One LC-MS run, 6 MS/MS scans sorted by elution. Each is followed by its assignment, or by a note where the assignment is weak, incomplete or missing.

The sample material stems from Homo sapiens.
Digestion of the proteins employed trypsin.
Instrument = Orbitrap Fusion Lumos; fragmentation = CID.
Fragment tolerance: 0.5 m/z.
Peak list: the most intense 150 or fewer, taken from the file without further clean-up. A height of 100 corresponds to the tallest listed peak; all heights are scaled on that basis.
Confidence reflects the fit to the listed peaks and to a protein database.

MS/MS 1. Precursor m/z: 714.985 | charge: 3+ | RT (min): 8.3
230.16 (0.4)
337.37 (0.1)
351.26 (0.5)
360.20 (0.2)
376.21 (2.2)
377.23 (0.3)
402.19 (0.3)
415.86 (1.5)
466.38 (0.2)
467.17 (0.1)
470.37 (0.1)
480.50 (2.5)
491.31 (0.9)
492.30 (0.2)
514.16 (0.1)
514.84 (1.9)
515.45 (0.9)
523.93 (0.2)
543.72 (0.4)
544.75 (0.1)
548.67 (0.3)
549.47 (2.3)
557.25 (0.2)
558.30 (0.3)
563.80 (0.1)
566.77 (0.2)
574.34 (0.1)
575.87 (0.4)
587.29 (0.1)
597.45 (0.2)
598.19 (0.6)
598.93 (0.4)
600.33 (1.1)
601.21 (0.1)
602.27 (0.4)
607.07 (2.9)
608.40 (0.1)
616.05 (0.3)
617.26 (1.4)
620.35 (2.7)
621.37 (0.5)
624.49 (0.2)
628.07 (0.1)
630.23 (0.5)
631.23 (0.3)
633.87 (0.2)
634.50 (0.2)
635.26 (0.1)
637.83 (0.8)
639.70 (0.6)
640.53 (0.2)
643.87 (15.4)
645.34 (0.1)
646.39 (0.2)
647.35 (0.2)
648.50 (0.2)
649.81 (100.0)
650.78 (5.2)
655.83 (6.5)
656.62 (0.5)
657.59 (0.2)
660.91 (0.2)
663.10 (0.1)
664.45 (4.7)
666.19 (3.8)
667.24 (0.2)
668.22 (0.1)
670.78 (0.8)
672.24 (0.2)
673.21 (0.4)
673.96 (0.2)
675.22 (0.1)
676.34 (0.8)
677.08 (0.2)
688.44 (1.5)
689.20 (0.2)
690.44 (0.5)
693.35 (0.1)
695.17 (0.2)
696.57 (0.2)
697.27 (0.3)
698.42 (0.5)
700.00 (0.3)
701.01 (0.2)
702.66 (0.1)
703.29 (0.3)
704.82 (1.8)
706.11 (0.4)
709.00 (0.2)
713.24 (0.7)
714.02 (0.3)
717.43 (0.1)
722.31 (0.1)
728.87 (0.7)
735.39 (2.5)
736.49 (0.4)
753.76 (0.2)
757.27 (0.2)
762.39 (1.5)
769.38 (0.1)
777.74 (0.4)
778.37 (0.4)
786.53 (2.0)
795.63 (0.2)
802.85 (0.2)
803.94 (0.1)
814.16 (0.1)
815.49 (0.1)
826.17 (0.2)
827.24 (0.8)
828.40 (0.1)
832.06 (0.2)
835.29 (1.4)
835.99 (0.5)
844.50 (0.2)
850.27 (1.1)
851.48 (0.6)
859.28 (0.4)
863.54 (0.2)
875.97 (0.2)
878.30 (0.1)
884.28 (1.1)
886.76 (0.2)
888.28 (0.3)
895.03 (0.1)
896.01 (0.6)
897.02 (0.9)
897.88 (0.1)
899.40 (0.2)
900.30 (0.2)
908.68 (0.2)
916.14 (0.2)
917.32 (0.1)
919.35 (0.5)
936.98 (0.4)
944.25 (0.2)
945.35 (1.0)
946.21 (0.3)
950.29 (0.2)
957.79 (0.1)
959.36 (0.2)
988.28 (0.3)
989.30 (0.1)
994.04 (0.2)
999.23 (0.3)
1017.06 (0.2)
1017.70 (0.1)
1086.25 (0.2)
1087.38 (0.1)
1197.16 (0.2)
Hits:
1) (+229.16)-NK(+229.16)EES(+79.97)S(+79.97)DDEDK(+229.16) (fairly high, 90%)
Modifications: a TMT 6/10/11-plex tag on the N-terminus, a TMT 6/10/11-plex tag on K2, phosphorylation on S5, phosphorylation on S6 and a TMT 6/10/11-plex tag on K11
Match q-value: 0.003
Organism: Homo sapiens
Ions assigned: b7-H3PO4++ = 655.83; y3 = 620.35; y4 = 735.39; b4++ = 480.50; y1 = 376.21; y3 iso1 = 621.37; y4 iso1 = 736.49; y1 iso1 = 377.23

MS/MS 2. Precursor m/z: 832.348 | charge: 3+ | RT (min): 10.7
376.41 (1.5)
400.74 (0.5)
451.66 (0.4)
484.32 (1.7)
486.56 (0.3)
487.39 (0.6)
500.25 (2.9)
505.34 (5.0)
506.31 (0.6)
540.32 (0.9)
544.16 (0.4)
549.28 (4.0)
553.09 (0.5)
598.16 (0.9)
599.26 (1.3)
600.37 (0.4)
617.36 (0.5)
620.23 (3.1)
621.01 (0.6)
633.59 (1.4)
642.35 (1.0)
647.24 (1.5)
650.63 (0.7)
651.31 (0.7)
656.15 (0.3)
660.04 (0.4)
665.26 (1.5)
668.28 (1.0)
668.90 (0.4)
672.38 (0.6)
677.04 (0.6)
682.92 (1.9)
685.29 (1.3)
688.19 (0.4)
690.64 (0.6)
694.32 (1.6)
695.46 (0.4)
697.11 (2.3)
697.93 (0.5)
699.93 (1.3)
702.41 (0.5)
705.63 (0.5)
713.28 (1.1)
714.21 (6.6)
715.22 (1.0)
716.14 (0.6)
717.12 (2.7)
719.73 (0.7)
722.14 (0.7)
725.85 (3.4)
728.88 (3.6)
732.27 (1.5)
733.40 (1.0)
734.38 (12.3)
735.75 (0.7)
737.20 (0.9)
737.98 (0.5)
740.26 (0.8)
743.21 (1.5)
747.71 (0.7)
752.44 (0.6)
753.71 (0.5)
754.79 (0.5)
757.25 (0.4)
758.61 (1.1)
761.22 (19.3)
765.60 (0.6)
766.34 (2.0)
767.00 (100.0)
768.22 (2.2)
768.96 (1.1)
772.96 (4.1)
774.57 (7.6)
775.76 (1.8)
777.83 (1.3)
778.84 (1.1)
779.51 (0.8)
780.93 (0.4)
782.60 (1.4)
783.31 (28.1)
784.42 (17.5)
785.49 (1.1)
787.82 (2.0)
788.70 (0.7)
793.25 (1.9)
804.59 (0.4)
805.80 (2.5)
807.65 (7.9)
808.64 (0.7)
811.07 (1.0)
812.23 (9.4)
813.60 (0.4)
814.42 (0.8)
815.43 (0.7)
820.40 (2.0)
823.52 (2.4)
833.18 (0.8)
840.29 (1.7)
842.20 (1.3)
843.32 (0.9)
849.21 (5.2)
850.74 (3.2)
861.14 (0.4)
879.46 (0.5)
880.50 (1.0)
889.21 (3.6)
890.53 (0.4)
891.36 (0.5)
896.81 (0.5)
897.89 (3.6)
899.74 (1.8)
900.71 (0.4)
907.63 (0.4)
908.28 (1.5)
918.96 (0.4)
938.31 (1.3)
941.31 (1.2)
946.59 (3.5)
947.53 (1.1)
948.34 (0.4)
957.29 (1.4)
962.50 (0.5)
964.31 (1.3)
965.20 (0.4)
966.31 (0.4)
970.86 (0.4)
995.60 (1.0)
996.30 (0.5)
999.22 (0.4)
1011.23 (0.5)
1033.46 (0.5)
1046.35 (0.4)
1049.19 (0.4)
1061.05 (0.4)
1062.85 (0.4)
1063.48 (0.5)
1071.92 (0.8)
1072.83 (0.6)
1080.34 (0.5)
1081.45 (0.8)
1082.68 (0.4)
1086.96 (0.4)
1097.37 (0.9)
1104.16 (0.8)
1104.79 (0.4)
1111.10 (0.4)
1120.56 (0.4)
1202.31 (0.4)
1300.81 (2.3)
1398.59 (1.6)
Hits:
1) (+229.16)-ANS(+79.97)DDERPVAS(+79.97)DNDDEK(+229.16) (high, 99%)
Modifications: a TMT 6/10/11-plex tag on the N-terminus, phosphorylation on S3, phosphorylation on S11 and a TMT 6/10/11-plex tag on K17
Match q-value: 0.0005
Organism: Homo sapiens
Ions assigned: b5 = 812.23; b12-H3PO4++ = 774.57; b5-H3PO4 = 714.21; y5 = 849.21; y2 = 505.34; b14-H3PO4++ = 889.21; y11-H3PO4++ = 728.88; y13-H3PO4++ = 850.74; y3 = 620.23; b7-H3PO4++ = 500.25; b4 = 697.11; b11++ = 766.34; b5-H3PO4 iso1 = 715.22; y2 iso1 = 506.31; b4 iso1 = 697.93

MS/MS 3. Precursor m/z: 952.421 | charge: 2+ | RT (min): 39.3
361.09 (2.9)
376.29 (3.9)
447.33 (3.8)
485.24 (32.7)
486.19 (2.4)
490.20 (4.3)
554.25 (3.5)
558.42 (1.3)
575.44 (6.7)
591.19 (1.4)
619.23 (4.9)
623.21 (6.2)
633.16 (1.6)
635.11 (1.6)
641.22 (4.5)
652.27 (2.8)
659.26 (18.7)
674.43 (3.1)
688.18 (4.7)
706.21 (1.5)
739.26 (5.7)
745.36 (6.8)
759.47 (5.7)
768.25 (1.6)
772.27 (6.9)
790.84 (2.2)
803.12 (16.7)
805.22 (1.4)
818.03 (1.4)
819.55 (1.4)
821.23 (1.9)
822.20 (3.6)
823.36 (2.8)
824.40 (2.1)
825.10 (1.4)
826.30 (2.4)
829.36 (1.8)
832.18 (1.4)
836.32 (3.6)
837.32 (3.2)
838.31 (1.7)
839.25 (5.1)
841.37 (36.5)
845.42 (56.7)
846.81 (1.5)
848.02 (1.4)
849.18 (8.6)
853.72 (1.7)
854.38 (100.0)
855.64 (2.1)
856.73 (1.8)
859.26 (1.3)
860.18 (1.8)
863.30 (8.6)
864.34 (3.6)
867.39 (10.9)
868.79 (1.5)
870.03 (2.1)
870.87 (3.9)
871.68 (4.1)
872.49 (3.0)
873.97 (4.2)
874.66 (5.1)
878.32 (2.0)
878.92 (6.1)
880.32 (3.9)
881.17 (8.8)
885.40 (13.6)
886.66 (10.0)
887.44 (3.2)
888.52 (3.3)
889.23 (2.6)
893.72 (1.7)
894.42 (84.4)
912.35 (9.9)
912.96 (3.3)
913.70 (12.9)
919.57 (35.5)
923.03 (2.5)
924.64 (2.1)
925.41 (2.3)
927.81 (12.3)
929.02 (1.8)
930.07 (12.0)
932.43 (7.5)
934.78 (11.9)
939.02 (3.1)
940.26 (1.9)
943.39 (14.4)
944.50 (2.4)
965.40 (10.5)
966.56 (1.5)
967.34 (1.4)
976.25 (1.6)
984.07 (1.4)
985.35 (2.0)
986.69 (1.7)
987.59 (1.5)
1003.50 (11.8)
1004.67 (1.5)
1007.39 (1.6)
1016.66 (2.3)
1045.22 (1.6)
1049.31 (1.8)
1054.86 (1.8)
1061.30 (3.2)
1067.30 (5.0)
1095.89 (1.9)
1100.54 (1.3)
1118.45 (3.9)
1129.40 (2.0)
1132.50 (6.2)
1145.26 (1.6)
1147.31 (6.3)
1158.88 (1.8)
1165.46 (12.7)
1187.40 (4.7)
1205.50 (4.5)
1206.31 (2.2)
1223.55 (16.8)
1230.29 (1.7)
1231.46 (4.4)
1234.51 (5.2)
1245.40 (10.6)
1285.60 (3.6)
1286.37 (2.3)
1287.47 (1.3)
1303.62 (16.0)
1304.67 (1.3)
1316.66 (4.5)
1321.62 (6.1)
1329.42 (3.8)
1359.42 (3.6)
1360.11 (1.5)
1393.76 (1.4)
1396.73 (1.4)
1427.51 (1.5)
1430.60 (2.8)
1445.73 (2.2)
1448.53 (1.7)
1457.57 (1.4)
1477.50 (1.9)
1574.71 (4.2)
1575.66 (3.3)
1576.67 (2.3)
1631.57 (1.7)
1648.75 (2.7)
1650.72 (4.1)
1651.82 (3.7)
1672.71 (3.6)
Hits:
1) (+229.16)-VTNDIS(+79.97)PESS(+79.97)PGVGR (fairly high, 95%)
Modifications: a TMT 6/10/11-plex tag on the N-terminus, phosphorylation on S6 and phosphorylation on S10
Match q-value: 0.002
Organism: Homo sapiens
Ions assigned: b6-H3PO4 = 841.37; y5 = 485.24; b4 = 659.26; p-H2O++ = 943.39; b8 = 1165.46; y9-H3PO4 = 867.39; y11 = 1245.40; y9 = 965.40; y11++ = 623.21; b10-H3PO4 = 1321.62; b9-H2O = 1234.51; b13-H3PO4 = 1574.71; b13 = 1672.71; y6-H3PO4 = 554.25; y6 = 652.27; y5 iso1 = 486.19; y9 iso1 = 966.56

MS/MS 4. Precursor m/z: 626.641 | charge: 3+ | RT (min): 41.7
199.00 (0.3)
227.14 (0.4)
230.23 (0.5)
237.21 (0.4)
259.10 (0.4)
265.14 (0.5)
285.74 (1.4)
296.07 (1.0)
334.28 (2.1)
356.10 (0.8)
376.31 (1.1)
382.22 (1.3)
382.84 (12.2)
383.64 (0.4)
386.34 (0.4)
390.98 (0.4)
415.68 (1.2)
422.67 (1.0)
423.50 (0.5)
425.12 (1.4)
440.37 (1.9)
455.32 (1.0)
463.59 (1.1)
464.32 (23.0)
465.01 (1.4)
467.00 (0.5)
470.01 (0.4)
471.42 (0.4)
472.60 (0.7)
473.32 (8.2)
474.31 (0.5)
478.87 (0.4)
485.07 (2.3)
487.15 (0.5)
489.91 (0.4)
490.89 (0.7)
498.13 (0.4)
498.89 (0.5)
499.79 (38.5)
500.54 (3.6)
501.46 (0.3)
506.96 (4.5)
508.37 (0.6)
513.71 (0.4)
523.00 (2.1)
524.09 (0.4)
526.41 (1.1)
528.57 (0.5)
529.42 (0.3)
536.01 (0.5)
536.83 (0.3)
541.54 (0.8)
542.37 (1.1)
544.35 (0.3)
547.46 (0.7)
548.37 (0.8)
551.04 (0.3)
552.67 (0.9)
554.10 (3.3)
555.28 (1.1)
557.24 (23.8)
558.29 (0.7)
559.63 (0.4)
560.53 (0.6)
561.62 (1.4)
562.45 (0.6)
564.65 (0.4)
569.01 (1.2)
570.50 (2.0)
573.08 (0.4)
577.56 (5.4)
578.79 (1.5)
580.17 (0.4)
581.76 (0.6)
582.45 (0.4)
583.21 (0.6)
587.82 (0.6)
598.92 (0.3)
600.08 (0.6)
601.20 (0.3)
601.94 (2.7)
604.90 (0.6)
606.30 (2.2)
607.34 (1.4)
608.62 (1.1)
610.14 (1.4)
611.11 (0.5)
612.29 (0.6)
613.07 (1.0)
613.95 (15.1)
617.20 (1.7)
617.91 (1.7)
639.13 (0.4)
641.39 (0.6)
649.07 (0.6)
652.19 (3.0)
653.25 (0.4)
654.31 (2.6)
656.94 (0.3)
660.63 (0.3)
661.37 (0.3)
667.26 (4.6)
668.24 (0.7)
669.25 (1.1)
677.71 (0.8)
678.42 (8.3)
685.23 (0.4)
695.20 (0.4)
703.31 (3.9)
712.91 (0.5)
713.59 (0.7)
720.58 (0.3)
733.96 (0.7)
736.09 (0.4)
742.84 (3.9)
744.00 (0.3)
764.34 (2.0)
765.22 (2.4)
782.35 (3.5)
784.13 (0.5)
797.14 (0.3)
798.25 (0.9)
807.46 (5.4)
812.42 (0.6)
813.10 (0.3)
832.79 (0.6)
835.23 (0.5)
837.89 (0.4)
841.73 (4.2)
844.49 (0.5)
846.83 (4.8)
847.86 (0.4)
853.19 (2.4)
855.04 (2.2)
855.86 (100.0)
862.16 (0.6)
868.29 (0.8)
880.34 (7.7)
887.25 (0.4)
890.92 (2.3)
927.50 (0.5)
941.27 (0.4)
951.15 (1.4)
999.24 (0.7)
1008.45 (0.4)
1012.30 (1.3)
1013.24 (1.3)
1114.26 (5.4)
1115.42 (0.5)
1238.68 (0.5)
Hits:
1) (+229.16)-SSS(+79.97)PEAMDPPPPK(+229.16) (low, 60%)
2) (+229.16)-SS(+79.97)SPEAMDPPPPK(+229.16) (very low, 20%)
3) (+229.16)-S(+79.97)SSPEAMDPPPPK(+229.16) (very low, 10%)
Organism: Homo sapiens
Ions assigned (top candidate): b7++ = 499.79; b9-H3PO4++ = 557.24; y5++ = 382.84; y2 = 473.32; b8 = 1114.26; y4 = 667.26; b12-H2O++ = 742.84; y4++ = 334.28; y4 iso1 = 668.24; y2 iso1 = 474.31; b8 iso1 = 1115.42

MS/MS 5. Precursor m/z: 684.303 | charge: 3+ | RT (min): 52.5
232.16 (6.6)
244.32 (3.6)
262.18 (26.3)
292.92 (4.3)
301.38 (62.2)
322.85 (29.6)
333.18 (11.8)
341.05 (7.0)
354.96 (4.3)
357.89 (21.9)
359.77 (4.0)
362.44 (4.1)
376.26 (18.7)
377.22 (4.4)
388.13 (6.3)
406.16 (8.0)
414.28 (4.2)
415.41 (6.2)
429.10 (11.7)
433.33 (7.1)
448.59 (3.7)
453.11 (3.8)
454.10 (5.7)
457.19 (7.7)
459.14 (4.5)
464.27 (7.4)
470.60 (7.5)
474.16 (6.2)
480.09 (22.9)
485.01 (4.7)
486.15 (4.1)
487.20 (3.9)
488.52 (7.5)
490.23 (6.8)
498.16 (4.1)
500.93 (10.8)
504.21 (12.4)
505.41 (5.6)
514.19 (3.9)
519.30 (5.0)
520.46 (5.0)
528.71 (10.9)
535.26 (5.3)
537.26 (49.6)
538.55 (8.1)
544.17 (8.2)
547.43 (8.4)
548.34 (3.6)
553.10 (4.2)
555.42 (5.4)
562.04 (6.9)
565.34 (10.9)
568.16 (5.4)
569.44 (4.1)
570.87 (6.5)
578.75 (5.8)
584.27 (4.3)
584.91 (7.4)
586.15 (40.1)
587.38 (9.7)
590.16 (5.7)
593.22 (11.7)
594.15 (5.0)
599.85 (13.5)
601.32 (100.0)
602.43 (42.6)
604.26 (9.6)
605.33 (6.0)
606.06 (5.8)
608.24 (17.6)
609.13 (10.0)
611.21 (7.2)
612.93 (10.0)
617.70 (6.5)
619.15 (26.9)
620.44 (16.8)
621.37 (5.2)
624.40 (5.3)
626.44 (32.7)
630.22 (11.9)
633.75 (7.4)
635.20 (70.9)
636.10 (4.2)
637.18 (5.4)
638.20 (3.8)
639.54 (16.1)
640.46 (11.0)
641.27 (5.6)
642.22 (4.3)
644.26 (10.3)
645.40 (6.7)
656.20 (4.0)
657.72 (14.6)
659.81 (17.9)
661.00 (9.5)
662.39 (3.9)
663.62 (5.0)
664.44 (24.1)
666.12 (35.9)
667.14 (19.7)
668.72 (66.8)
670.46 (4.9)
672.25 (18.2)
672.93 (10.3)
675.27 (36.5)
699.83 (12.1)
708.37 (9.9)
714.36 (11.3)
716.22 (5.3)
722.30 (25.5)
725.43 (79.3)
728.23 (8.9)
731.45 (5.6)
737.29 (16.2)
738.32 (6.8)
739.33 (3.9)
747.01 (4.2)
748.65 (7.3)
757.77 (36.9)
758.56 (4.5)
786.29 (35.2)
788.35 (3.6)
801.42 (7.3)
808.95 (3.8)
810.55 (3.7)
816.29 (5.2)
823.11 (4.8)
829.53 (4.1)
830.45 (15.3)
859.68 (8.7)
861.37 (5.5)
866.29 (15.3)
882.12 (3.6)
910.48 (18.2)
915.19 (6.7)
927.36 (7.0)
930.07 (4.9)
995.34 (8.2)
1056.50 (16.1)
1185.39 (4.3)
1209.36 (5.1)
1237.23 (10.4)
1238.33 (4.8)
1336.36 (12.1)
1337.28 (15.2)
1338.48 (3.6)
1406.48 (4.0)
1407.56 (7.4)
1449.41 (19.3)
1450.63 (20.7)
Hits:
1) (+229.16)-AFSS(+79.97)PQEEEEAGFTGR (medium, 75%)
2) (+229.16)-AFS(+79.97)SPQEEEEAGFTGR (very low, 20%)
Organism: Homo sapiens
Ions assigned (top candidate): b1 = 301.38; y5 = 537.26; b11++ = 757.77; y12++ = 675.27; b12++ = 786.29; b10++ = 722.30; y4 = 480.09; b14++ or b6-NH3 = 910.48; y6 = 608.24; y7 = 737.29; b7 = 1056.50; y8 = 866.29; b9++ = 657.72; y3 = 333.18; b8++ = 593.22; b4-H3PO4 = 604.26; y9 = 995.34; b8-H3PO4++ = 544.17; b6 = 927.36; y7 iso1 = 738.32; y2 = 232.16; b3 = 535.26; y5-H2O = 519.30; b8 = 1185.39

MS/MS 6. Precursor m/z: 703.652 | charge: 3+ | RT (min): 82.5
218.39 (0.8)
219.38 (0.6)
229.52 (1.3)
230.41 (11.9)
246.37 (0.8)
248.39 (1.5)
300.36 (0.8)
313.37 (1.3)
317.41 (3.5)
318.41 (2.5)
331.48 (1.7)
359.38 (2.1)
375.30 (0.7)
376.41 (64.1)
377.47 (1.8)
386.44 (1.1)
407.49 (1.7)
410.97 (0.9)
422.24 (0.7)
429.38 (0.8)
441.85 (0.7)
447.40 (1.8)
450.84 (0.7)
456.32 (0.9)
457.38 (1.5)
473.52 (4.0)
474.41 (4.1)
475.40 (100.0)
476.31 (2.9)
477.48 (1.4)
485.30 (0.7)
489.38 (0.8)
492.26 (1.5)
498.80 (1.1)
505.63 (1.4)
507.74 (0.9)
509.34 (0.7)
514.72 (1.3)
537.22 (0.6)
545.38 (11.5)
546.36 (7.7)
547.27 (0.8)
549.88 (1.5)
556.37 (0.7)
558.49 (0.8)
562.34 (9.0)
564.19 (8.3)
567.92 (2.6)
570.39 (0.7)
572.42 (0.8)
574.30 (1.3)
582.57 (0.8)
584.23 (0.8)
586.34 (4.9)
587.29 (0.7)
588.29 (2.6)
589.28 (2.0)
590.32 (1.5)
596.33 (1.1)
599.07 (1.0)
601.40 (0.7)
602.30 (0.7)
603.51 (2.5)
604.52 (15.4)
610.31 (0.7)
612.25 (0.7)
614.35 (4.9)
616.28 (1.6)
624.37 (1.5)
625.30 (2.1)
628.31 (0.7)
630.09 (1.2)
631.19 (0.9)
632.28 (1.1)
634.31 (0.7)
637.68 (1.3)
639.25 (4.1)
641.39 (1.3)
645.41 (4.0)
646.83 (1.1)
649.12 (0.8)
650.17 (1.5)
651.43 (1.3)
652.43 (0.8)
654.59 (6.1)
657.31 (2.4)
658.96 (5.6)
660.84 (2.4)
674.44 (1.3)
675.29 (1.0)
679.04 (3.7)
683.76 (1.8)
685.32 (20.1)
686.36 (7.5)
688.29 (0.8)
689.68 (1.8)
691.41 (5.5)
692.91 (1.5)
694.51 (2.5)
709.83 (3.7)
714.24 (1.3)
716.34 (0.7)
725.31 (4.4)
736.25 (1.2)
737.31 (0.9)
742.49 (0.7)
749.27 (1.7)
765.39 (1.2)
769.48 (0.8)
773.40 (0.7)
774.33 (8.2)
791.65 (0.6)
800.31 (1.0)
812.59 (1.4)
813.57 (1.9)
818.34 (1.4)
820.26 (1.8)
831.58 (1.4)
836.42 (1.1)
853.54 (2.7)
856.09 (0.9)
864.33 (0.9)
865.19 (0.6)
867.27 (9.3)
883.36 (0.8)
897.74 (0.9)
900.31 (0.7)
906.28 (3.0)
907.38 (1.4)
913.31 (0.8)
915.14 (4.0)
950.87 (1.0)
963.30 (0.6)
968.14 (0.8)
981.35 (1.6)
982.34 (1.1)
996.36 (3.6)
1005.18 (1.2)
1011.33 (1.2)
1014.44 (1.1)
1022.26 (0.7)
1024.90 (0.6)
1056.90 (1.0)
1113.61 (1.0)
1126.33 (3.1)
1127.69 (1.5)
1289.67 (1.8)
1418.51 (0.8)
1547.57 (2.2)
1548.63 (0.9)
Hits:
1) (+229.16)-DEDLT(+79.97)QDYEEWK(+229.16) (high, 99%)
Modifications: a TMT 6/10/11-plex tag on the N-terminus, phosphorylation on T5 and a TMT 6/10/11-plex tag on K12
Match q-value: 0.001
Organism: Homo sapiens
Ions assigned: y1 = 376.41; b4-NH3 = 685.32; y2-NH3 = 545.38; b11++ = 867.27; y2 = 562.34; b7++ = 564.19; b10++ = 774.33; b4-NH3 iso1 = 686.36; y3 = 691.41; b10-H3PO4++ = 725.31; b2 = 474.41; b8++ = 645.41; b9++ = 709.83; b7 = 1126.33; b9-H3PO4++ = 660.84; b10 = 1547.57; y1-NH3 = 359.38; y1 iso1 = 377.47; b10 iso1 = 1548.63